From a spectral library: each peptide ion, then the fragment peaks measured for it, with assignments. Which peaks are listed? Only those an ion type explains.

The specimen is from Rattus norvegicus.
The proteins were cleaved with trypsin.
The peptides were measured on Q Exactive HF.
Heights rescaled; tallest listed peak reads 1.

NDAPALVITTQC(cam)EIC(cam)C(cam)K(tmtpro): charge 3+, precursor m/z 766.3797
* 230.077 : 0.28 = b2
* 282.182 : 0.25 = internal PAL
* 301.114 : 0.22 = b3
* 305.214 : 0.14 = whole tag
* 381.250 : 0.19 = internal PALV
* 451.320 : 0.62 = y1
* 611.351 : 0.54 = y2
* 681.357 : 0.13 = b7
* 771.381 : 1.00 = y3
* 884.465 : 0.29 = y4
* 1013.508 : 0.14 = y5
* 1173.539 : 0.16 = y6
Probability: 99%

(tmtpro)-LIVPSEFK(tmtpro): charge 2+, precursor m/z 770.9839
* 120.081 : 0.12 = imm. F
* 305.215 : 0.17 = whole tag
* 390.304 : 0.13 = a1
* 418.299 : 0.43 = b1
* 451.320 : 0.27 = y1
* 531.383 : 0.55 = b2
* 598.389 : 0.14 = y2
* 602.456 : 0.06 = a3
* 630.451 : 0.55 = b3
* 727.432 : 0.06 = y3
* 814.464 : 0.06 = y4
* 911.516 : 1.00 = y5
* 1010.585 : 0.21 = y6
* 1123.669 : 0.10 = y7
* 1540.959 : 0.71 = prec
Probability: 99%

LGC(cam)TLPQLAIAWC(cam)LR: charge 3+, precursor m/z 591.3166
* 159.092 : 0.17 = imm. W
* 175.119 : 0.16 = y1
* 226.119 : 0.32 = internal PQ
* 339.203 : 0.14 = internal LPQ
* 410.240 : 0.09 = internal PQLA
* 414.181 : 0.10 = b4-H2O
* 431.207 : 0.10 = y3-NH3
* 432.190 : 0.09 = b4
* 448.234 : 0.18 = y3
* 517.280 : 0.11 = a5
* 527.265 : 0.12 = b5-H2O
* 545.275 : 0.26 = b5
* 617.286 : 0.09 = y4-NH3
* 634.313 : 0.59 = y4
* 705.350 : 1.00 = y5
* 742.392 : 0.08 = a7
* 752.373 : 0.10 = b7-H2O
* 770.386 : 0.39 = b7
* 818.434 : 0.77 = y6
* 889.471 : 0.59 = y7
* 1002.555 : 0.28 = y8
* 1227.668 : 0.09 = y10
Probability: 99%

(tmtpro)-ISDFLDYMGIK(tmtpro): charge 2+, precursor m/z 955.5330
* 120.081 : 0.45 = imm. F
* 136.076 : 0.22 = imm. Y
* 305.214 : 0.48 = whole tag
* 390.304 : 0.23 = a1
* 418.299 : 0.58 = b1
* 451.320 : 1.00 = y1
* 620.357 : 0.59 = b3
* 621.426 : 0.56 = y3
* 767.426 : 0.38 = b4
* 880.511 : 0.23 = b5
* 915.529 : 0.53 = y5
* 995.537 : 0.97 = b6
* 1030.557 : 0.25 = y6
* 1158.600 : 0.45 = b7
* 1289.641 : 0.25 = b8
* 1346.662 : 0.38 = b9
* 1492.769 : 0.20 = y10
Probability: 99%